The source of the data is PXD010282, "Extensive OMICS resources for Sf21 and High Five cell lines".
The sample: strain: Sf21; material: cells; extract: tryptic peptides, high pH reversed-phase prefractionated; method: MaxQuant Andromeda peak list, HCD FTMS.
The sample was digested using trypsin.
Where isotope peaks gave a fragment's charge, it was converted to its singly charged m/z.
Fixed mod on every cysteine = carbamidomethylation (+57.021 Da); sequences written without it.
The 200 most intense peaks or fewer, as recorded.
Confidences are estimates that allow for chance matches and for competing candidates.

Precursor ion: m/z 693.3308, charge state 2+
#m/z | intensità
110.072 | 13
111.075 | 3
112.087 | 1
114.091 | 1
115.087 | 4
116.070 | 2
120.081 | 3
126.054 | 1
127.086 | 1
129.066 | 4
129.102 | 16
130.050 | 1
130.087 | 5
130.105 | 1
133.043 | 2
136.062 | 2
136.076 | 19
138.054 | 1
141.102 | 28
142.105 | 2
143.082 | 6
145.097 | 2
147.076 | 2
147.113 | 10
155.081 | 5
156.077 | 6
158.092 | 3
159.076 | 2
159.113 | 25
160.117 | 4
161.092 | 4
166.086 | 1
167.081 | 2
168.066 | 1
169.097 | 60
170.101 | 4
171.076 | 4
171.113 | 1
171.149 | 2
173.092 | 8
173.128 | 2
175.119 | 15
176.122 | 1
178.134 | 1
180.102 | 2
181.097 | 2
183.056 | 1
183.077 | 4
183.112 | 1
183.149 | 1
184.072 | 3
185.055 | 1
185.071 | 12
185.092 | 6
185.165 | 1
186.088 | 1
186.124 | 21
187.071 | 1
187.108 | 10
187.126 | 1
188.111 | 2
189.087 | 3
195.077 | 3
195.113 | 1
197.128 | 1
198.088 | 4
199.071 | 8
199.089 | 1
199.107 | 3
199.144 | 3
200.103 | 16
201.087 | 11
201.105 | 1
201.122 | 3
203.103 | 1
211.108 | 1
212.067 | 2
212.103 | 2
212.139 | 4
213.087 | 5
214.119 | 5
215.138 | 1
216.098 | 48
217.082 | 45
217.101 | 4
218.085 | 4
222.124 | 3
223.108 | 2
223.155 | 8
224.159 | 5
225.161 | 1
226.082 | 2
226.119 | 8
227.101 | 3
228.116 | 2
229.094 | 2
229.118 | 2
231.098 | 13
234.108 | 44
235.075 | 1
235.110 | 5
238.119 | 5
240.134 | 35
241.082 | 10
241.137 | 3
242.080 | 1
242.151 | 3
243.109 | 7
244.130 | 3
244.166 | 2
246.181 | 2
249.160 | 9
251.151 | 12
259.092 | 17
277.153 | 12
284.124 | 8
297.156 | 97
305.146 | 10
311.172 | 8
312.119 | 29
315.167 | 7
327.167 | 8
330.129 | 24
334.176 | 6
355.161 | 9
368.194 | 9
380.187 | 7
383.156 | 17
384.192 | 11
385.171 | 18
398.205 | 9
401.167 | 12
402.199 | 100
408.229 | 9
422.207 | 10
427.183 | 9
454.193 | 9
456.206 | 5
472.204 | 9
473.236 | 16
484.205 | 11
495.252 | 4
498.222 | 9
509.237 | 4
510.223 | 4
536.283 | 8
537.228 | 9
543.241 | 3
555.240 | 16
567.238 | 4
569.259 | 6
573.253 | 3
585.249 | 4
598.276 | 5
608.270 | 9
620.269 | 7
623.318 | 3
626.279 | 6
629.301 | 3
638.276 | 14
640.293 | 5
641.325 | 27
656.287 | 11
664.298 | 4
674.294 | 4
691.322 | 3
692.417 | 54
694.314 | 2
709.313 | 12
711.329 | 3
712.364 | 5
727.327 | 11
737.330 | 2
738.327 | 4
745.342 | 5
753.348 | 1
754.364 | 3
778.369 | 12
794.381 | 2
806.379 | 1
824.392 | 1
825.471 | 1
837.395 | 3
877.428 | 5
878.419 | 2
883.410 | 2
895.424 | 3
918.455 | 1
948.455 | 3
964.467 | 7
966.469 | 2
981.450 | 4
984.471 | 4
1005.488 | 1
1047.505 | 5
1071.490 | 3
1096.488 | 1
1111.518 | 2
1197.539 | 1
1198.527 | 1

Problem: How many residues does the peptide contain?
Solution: It has 15 residues.

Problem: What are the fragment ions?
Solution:
int AAA	214.119
y2-H2O	216.098
y2-NH3	217.082
y2-H2O iso1	217.101
y2-NH3 iso1	218.085
int AAT-H2O	226.119
a2	231.098
y2	234.108
y2 iso1	235.110
int APA	240.134
b2-H2O	241.082
int APA iso1	241.137
int AAT	244.130
b2	259.092
int PAQ	297.156
y3	305.146
int APAA	311.172
b3-H2O	312.119
int AAAT	315.167
b3	330.129
int APAQ	368.194
b4-H2O	383.156
y4-H2O	384.192
y4-NH3	385.171
b4	401.167
y4	402.199
b5-H2O	454.193
y5-NH3	456.206
b5	472.204
y5	473.236
int PAAPAQ	536.283
b6-H2O	555.240
b6	573.253
y7-H2O	623.318
y7	641.325
b7-H2O	656.287
b7	674.294
y8	712.364
b8-H2O	727.327
b8	745.342
b10-H2O	895.424
b11	984.471

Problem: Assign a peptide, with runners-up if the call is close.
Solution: {"EEAAATTAPAAPAQS": "confident"}

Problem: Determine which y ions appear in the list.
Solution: y2, y3, y4, y5, y7 and y8.